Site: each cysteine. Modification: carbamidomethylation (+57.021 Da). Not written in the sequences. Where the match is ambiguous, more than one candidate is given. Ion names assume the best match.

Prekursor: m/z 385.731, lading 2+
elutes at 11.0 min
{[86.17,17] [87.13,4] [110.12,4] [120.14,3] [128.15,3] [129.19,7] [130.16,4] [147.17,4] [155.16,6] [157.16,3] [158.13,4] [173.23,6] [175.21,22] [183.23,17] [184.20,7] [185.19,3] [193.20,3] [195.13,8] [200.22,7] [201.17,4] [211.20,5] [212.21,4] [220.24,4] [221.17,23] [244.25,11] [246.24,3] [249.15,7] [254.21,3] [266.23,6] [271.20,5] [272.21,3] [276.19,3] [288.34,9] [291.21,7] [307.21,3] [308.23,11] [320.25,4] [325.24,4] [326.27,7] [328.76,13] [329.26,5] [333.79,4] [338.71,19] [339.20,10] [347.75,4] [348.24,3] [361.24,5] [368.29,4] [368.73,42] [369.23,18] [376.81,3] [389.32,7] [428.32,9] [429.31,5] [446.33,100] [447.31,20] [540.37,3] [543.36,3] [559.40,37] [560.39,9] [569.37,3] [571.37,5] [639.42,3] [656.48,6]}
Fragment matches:
y1 +R: 175.21
y2 +I: 288.34
y3 +T: 389.32
y4 +G: 446.33
y5 +L: 559.40
y6 +P: 656.48
y6^2: 328.76
b3 +NPL: 325.24
y1-H2O: 157.16
y1-NH3: 158.13
y4-H2O: 428.32
y6-NH3: 639.42
b2-NH3: 195.13
b3-H2O: 307.21
b3-NH3: 308.23
L/I immonium: 86.17
y4 M+1: 447.31
y5 M+1: 560.39
What it could be: {"NPLGTIR": "almost certain"}
Elemental formula: C33H59N11O10
Monoisotopic mass: 769.4446 Da
Bond coverage: 6 of 6
Species: Nitrosopumilus maritimus
Measured neutral mass: 769.447 Da
Residues the ladder does not order: none

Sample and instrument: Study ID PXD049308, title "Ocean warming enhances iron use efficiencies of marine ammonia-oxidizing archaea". Sample organism: Nitrosopumilus maritimus SCM1. Recorded for this sample: strain: SCM1; material: whole cells; medium: trace metal clean medium with 1 mM ammonia. Peptides were produced with trypsin as the protease. Recorded on Orbitrap Fusion. Fragment masses are of low resolution, good to about 0.5 m/z.